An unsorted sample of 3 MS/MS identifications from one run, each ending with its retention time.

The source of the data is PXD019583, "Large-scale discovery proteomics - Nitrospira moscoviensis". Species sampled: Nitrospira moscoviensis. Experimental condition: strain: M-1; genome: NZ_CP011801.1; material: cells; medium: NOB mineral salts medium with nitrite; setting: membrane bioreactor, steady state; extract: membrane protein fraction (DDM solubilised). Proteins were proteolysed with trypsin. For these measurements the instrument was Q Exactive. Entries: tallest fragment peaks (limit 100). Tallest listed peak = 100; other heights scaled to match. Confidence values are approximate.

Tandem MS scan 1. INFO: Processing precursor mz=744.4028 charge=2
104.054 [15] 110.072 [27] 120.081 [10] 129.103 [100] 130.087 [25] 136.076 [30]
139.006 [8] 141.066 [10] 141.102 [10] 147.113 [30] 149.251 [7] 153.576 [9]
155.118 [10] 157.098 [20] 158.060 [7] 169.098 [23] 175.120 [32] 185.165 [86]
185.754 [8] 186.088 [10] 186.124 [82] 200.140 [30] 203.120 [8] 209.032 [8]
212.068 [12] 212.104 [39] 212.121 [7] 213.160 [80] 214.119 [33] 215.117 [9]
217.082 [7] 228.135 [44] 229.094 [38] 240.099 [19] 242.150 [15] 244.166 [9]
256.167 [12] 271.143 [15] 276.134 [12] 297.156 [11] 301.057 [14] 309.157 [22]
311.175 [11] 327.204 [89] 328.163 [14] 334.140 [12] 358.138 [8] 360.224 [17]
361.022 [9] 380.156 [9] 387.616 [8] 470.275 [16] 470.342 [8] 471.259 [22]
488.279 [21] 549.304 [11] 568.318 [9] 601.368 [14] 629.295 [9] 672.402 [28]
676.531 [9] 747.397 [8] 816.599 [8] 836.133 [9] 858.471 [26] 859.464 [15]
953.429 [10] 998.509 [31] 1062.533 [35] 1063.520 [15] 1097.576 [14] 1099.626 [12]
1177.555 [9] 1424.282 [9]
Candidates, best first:
1) VLNVGM[+15.9949]GEAIQNVK (0.99)
Fragment annotation: 104.054 = imm(M), 129.103 = y1-H2O, 130.087 = y1-NH3, 147.113 = y1, 185.165 = a2, 213.160 = b2, 271.143 = internal NVG, 327.204 = b3, 360.224 = y3, 470.275 = y4-H2O, 471.259 = y4-NH3, 488.279 = y4, 601.368 = y5, 672.402 = y6, 858.471 = y8, 1062.533 = y10
Eluted at 19.1 min

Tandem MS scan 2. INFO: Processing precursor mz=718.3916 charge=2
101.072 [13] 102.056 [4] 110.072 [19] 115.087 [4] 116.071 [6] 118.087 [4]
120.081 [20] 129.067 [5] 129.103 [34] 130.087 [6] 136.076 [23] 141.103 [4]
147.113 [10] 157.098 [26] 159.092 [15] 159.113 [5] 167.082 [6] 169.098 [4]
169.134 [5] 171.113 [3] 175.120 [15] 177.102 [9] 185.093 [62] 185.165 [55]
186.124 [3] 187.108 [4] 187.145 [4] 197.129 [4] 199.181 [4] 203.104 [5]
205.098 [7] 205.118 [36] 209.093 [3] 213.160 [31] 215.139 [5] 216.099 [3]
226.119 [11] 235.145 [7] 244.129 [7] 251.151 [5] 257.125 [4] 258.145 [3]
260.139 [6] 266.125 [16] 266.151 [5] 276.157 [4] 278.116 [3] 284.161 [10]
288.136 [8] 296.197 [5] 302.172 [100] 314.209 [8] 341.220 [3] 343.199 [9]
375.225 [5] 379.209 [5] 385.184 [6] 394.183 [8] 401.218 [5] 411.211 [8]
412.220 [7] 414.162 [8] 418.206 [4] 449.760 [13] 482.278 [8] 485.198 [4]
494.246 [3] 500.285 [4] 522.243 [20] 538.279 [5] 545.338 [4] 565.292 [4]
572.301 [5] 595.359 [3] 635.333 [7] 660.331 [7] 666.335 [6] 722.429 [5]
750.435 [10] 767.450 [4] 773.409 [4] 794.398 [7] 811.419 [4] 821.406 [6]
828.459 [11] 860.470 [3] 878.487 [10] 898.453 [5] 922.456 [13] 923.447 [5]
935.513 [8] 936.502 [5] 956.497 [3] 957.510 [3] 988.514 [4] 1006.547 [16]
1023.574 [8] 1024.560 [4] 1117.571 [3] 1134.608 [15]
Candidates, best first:
1) VLTWLHQGAQPSV (0.99)
Fragment annotation: 101.072 = imm(Q), 110.072 = imm(H), 118.087 = y1, 159.092 = imm(W), 185.165 = a2, 187.108 = y2-H2O, 205.118 = y2, 213.160 = b2, 257.125 = internal QGA, 284.161 = y3-H2O, 296.197 = b3-H2O, 302.172 = y3, 314.209 = b3, 379.209 = internal LHQ, 385.184 = internal QGAQ, 394.183 = internal HQGA, 401.218 = internal LTW, 412.220 = y4-H2O, 482.278 = b4-H2O, 500.285 = b4, 538.279 = internal TWLH, 565.292 = internal WLHQ, 595.359 = b5-H2O, 750.435 = b6, 860.470 = b7-H2O, 878.487 = b7, 935.513 = b8, 936.502 = y9, 1006.547 = b9, 1117.571 = b10-NH3, 1134.608 = b10
Eluted at 26.2 min

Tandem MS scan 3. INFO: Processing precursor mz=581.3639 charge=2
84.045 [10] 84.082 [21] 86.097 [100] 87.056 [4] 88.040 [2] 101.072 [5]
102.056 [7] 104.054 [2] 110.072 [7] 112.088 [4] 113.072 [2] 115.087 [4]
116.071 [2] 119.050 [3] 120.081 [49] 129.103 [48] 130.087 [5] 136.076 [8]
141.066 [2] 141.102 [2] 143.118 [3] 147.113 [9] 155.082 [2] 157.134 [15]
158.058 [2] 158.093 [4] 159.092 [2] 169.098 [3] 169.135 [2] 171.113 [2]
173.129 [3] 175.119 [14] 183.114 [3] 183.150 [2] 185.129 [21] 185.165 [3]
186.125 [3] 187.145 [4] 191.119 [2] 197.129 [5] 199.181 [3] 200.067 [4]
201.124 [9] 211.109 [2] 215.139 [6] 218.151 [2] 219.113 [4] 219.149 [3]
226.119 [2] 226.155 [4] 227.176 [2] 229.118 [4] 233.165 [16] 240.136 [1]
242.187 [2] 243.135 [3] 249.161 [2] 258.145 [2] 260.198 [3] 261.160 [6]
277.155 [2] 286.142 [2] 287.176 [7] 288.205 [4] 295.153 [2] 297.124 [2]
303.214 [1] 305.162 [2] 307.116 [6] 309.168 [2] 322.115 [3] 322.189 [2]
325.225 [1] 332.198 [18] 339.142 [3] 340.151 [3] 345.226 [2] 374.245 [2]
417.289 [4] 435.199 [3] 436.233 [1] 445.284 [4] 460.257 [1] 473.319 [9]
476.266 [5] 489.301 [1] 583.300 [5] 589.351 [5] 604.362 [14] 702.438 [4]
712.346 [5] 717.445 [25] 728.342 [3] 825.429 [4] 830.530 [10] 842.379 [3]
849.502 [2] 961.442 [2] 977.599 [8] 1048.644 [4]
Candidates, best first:
1) IAFIIMGLRK (0.99)
Fragment annotation: 84.082 = imm(K-NH3), 86.097 = imm(L/I), 104.054 = imm(M), 112.088 = imm(R-NH3), 120.081 = imm(F), 129.103 = y1-H2O, 130.087 = y1-NH3, 143.118 = internal GL-CO, 147.113 = y1, 157.134 = a2, 171.113 = internal GL, 185.129 = b2, 191.119 = internal AF-CO, 199.181 = internal II-CO, 219.113 = internal AF, 227.176 = internal II, 233.165 = internal FI-CO, 261.160 = internal FI, 303.214 = y2, 332.198 = b3, 374.245 = internal FII, 417.289 = a4, 445.284 = b4, 473.319 = y4, 489.301 = y8²⁺, 604.362 = y5, 717.445 = y6, 830.530 = y7, 977.599 = y8, 1048.644 = y9
Eluted at 26.5 min